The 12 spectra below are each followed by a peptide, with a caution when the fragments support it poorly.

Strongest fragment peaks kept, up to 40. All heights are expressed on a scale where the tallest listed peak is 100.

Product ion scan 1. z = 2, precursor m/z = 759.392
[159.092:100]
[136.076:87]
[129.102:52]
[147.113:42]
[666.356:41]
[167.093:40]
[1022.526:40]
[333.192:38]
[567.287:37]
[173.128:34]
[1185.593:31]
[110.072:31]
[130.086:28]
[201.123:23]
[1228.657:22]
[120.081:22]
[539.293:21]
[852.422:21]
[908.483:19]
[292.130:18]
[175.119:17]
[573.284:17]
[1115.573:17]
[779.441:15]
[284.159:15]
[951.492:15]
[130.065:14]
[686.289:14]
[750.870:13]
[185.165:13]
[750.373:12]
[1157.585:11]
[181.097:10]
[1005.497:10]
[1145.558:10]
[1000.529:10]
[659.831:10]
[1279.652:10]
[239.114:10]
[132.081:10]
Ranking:
#1 SLTAH[Carbamidomethyl]VIENYWK | strong
Ion assignments: 159.092: W immonium; 136.076: Y immonium; 129.102: y1-H2O; 147.113: y1; 666.356: b6; 1022.526: b9; 333.192: y2; 567.287: b5; 173.128: a2; 1185.593: b10; 110.072: H immonium; 130.086: y1-NH3; 201.123: b2; 539.293: a5; 852.422: y6; 908.483: b8; 573.284: y8 2+; 779.441: b7; 284.159: b3-H2O; 951.492: y7; 750.870: parent-NH3 2+; 1005.497: b9-NH3

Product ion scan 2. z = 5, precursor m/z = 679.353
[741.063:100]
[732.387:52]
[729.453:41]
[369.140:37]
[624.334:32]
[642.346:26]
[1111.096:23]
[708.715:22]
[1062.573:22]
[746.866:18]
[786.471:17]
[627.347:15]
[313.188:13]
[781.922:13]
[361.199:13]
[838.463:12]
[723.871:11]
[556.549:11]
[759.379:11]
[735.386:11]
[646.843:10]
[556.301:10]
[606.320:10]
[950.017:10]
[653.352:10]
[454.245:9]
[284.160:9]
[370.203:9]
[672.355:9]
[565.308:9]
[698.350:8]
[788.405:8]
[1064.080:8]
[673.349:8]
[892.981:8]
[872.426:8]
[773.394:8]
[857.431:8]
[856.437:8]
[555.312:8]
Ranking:
#1 QAILESPVSSC[Carbamidomethyl]PPELANHPDAQH[Carbamidomethyl]KPGTILTK | very weak
#2 QAILESPVSSC[Carbamidomethyl]PPELANH[Carbamidomethyl]PDAQHKPGTILTK | very weak
#3 QAILESPVSSC[Carbamidomethyl]PPELANHPDAQHK[Carbamidomethyl]PGTILTK | very weak
Ion assignments, taking the likeliest candidate: 741.063: y20 3+; 729.453: y7; 624.334: b6-H2O; 642.346: b6; 1111.096: y20 2+; 708.715: y19 3+; 1062.573: y19 2+; 313.188: b3; 838.463: b8; 284.160: internal-SPV; 892.981: y16 2+; 555.312: b5

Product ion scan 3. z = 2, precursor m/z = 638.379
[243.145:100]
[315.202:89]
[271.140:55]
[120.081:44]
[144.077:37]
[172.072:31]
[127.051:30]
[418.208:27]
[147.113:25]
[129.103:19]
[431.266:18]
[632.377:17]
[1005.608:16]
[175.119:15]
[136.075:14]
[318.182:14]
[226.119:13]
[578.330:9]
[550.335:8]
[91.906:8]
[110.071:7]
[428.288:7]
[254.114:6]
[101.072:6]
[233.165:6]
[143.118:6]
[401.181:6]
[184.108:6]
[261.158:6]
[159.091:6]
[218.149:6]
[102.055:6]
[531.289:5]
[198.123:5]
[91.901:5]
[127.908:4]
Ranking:
#1 [Carbamidomethyl]-NVFLLGFIPAK | strong
Ion assignments: 243.145: a2; 315.202: y3; 271.140: b2; 120.081: F immonium; 144.077: a1; 172.072: b1; 418.208: b3; 147.113: y1; 129.103: y1-H2O; 431.266: internal-FLLG; 632.377: y6; 1005.608: y9; 318.182: internal-LGF; 428.288: y4; 254.114: b2-NH3; 233.165: internal-FL-CO; 401.181: b3-NH3; 261.158: internal-FL; 218.149: y2; 531.289: b4

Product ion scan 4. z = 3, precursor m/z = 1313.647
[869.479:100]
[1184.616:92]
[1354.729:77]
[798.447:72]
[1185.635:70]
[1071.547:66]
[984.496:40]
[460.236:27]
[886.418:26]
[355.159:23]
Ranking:
#1 AM[Oxidation]C[Carbamidomethyl]TDLLLAC[Carbamidomethyl]FIC[Carbamidomethyl]PAVVNPEQYGIISDAPINEVAR selected as M+2 | weak
Ion assignments: 869.479: y8; 1184.616: y11; 1354.729: y13; 798.447: y7; 1071.547: y10; 984.496: y9; 355.159: internal-PEQ

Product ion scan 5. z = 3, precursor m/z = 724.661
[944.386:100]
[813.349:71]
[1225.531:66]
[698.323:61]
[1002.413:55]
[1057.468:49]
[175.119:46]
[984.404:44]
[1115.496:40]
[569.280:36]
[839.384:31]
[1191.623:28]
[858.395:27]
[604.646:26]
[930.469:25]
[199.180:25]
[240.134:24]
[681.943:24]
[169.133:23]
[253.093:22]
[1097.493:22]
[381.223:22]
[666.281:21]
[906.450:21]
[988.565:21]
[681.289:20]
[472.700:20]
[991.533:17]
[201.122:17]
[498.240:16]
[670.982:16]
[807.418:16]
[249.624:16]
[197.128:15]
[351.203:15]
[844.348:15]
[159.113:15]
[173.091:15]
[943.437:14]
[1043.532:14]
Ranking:
#1 EADLDHYSAIIMDEAH[Carbamidomethyl]ER | weak
#2 EADLDHYSAIIMDEAHE[Carbamidomethyl]R | very weak
Ion assignments, taking the likeliest candidate: 944.386: y7; 813.349: y6; 698.323: y5; 1002.413: b9; 1057.468: y8; 175.119: y1; 984.404: b9-H2O; 1115.496: b10; 569.280: y4; 253.093: internal-DH; 1097.493: b10-H2O; 681.289: b6; 472.700: y7 2+; 498.240: y3; 249.624: y3 2+; 844.348: b7; 173.091: a2

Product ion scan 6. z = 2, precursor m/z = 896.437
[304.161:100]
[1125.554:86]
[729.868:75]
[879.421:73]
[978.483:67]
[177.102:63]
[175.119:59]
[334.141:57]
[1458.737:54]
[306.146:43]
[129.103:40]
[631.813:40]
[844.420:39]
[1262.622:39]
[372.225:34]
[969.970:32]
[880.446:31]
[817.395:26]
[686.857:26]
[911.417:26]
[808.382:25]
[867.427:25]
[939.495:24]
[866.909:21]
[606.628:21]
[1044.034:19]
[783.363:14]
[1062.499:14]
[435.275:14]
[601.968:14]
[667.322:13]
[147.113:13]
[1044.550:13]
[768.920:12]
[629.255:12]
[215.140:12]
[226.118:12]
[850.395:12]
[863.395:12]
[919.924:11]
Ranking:
#1 [Carbamidomethyl]-FEPVHFVASSSKDER | weak
#2 FE[Carbamidomethyl]PVHFVASSSKDER | very weak
Ion assignments, taking the likeliest candidate: 304.161: y2; 1125.554: y10; 729.868: y13 2+; 879.421: y8; 978.483: y9; 177.102: a1; 175.119: y1; 334.141: b2; 1458.737: y13; 306.146: a2; 631.813: y11 2+; 1262.622: y11; 808.382: y7; 667.322: b5

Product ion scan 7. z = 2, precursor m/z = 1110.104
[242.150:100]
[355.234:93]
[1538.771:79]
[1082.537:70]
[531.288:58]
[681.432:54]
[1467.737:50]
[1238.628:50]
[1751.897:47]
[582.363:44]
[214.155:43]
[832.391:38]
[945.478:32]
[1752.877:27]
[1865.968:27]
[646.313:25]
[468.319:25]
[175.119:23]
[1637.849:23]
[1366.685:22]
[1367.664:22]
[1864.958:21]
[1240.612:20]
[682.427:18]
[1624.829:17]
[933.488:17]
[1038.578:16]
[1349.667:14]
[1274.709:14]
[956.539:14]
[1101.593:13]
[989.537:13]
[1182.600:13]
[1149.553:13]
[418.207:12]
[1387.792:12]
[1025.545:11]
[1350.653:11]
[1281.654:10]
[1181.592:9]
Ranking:
#1 [Carbamidomethyl]-LALLNVATQGVHLWDLQDR | moderate
Ion assignments: 242.150: b2; 355.234: b3; 1538.771: y13; 1082.537: y8; 531.288: y4; 681.432: b6; 1467.737: y12; 1238.628: y10; 1751.897: y15; 582.363: b5; 214.155: a2; 832.391: y6; 945.478: y7; 1865.968: y16 13C; 646.313: y5; 468.319: b4; 175.119: y1; 1637.849: y14; 1366.685: y11; 1864.958: y16; 1038.578: b10; 1349.667: y11-NH3; 1274.709: b12; 956.539: b17-H2O 2+; 1101.593: parent-NH3 2+; 989.537: y17 2+; 1182.600: y9 13C; 418.207: y3; 1387.792: b13; 1181.592: y9

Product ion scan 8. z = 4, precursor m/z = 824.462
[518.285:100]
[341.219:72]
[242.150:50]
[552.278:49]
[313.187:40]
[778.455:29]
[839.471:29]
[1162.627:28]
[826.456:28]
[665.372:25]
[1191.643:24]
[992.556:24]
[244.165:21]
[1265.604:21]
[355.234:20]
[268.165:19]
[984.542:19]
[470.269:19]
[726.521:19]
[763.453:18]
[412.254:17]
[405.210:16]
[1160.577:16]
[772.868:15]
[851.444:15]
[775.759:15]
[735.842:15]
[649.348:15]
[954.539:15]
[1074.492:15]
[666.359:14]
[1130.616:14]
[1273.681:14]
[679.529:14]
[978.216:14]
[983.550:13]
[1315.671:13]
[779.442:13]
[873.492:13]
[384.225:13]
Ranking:
#1 IQAQLALKPGLIGNANMVGLANLH[Carbamidomethyl]AM[Oxidation]GIAPPK | very weak
#2 IQAQLALKPGLIGNANM[Oxidation]VGLANLHAM[Carbamidomethyl]GIAPPK | very weak
#3 IQAQLALK[Carbamidomethyl]PGLIGNANM[Oxidation]VGLANLHAMGIAPPK | very weak
#4 IQAQLALKPGLIGNANM[Oxidation]VGLANLH[Carbamidomethyl]AMGIAPPK | very weak
Ion assignments, taking the likeliest candidate: 341.219: y3; 242.150: b2; 313.187: b3; 244.165: y2; 268.165: internal-PGL; 412.254: y4; 384.225: internal-AQLA

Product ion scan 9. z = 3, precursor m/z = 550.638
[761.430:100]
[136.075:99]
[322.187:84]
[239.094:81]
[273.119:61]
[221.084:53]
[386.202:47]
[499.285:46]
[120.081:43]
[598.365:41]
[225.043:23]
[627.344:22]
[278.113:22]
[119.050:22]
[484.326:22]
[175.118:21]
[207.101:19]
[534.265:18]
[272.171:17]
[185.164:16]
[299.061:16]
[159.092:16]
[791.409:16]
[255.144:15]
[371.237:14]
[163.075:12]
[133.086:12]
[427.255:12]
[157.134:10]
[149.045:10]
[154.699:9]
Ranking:
#1 [Carbamidomethyl]-SQLLQYVYNLVPR | moderate
Ion assignments: 761.430: y6; 136.075: Y immonium; 273.119: b2; 386.202: b3; 499.285: b4; 598.365: y5; 627.344: b5; 278.113: internal-YN; 484.326: y4; 175.118: y1; 272.171: y2; 255.144: y2-NH3; 371.237: y3

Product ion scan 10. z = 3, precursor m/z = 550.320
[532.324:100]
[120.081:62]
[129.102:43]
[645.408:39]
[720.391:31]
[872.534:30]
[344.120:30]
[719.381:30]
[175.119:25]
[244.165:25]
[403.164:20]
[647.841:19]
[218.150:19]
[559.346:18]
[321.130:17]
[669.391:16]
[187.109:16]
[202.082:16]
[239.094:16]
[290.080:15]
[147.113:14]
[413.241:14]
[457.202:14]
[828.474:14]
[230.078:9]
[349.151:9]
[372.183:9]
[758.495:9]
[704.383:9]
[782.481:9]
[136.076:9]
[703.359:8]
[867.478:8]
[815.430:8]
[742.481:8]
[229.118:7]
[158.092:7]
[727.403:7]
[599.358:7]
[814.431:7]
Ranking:
#1 [Carbamidomethyl]-AKDLLALFNSFKPK | very weak
#2 AK[Carbamidomethyl]DLLALFNSFKPK | very weak
#3 AKD[Carbamidomethyl]LLALFNSFKPK | very weak
Ion assignments, taking the likeliest candidate: 120.081: b2-H2O 2+; 129.102: y1-H2O; 720.391: y6; 244.165: y2; 669.391: b6; 147.113: y1; 413.241: internal-DLLA; 349.151: internal-FNS; 372.183: b3; 782.481: b7; 867.478: y7

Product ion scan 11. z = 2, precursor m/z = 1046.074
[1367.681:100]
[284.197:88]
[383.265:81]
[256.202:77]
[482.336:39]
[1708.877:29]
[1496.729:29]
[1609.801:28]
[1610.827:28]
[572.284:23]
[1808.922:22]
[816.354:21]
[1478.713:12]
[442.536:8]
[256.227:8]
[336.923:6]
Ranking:
#1 [Carbamidomethyl]-ILVVIEPLLIDEDYYAR | weak
Ion assignments: 1367.681: y11; 284.197: b2; 383.265: b3; 256.202: a2; 482.336: b4; 1708.877: y14; 1496.729: y12; 1609.801: y13; 572.284: y4; 816.354: y6; 1478.713: y12-H2O

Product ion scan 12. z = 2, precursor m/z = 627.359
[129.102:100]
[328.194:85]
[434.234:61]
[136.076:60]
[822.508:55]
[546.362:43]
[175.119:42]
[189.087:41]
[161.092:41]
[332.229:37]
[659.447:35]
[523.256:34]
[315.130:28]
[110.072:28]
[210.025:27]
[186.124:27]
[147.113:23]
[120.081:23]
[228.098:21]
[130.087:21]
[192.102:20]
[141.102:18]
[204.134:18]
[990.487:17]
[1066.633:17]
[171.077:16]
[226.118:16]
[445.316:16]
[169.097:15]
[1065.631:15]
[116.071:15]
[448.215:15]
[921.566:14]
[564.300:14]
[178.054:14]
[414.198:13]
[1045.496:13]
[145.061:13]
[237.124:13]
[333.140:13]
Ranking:
#1 TSGSVYITLK[Carbamidomethyl]K | moderate
Ion assignments: 129.102: y1-H2O; 136.076: Y immonium; 822.508: y6; 546.362: y4; 189.087: b2; 161.092: a2; 332.229: y2; 659.447: y5; 315.130: b4-H2O; 147.113: y1; 228.098: b3-H2O; 130.087: y1-NH3; 1066.633: y9 13C; 171.077: b2-H2O; 445.316: y3; 1065.631: y9; 414.198: b5-H2O; 145.061: internal-SG; 333.140: b4

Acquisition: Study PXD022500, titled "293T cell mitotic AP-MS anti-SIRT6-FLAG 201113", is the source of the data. The sample was sourced from Homo sapiens. The study asks how SIRT6 and the anaphase-promoting complex (APC/C) regulate each other during mitosis. HEK293T cells stably expressing FLAG-tagged SIRT6 or an empty vector were arrested in mitosis with paclitaxel, and anti-FLAG immunoprecipitates were analysed by affinity purification mass spectrometry to find SIRT6 interaction partners. Sample details: strain: HEK293T; material: cells; treatment: paclitaxel (mitotic arrest); time: mitosis; medium: DMEM with 10% fetal bovine serum; extract: anti-FLAG immunoprecipitation, in-gel digest. The digesting enzyme was trypsin. The measurements used Q Exactive HF as the mass spectrometer and HCD for fragmentation.